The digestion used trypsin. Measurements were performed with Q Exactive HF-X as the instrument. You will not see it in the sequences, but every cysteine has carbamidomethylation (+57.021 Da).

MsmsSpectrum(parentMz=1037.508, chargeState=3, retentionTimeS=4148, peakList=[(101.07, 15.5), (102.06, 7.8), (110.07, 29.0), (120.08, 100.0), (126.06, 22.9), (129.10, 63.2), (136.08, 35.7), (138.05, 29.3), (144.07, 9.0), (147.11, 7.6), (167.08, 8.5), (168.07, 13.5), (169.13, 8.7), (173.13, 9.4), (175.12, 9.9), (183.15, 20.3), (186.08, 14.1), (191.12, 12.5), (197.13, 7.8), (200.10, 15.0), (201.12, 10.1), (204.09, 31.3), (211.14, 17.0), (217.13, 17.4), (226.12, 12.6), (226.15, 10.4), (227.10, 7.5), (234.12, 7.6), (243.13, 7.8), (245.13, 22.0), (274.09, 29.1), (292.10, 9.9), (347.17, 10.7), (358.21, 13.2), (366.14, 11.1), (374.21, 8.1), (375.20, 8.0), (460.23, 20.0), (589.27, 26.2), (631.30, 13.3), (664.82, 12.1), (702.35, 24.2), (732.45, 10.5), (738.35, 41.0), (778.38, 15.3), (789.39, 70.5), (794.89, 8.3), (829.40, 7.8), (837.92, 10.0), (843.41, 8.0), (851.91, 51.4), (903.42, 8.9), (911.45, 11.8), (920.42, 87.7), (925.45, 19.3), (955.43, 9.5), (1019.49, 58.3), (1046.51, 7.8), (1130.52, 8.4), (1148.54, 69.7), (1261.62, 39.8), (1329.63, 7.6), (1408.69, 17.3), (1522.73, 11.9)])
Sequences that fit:
#1 FPLYNLGFGHDVDLNFLEVMSLENNGR [near certain, 99%]
Mods: none
Molecular formula: C141H208N36O42S
Share of listed intensity explained: 64%
Bonds covered: 15 of 26
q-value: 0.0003
Observed mass: 3109.502 Da
Ion assignments: {"y1+": 175.12, "y4+": 460.23, "y5+": 589.27, "y6+": 702.35, "y7+": 789.39, "y8+": 920.42, "y9+": 1019.49, "y10+": 1148.54, "y12+": 1408.69, "y13+": 1522.73, "b2+": 245.13, "b3+": 358.21, "b11++": 631.30, "b13++": 738.35, "b14++": 794.89, "b15++": 851.91, "b16++": 925.45, "b18++": 1046.51, "y10-H2O+": 1130.52, "b15-NH3++": 843.41, "a2+": 217.13, "SL-CO internal": 173.13, "PL-CO internal": 183.15, "SL internal": 201.12, "PL internal": 211.14, "LE internal": 243.13, "PLY internal": 374.21, "LNF internal": 375.20, "imm. E": 102.06, "imm. H": 110.07, "imm. F": 120.08, "imm. Y": 136.08}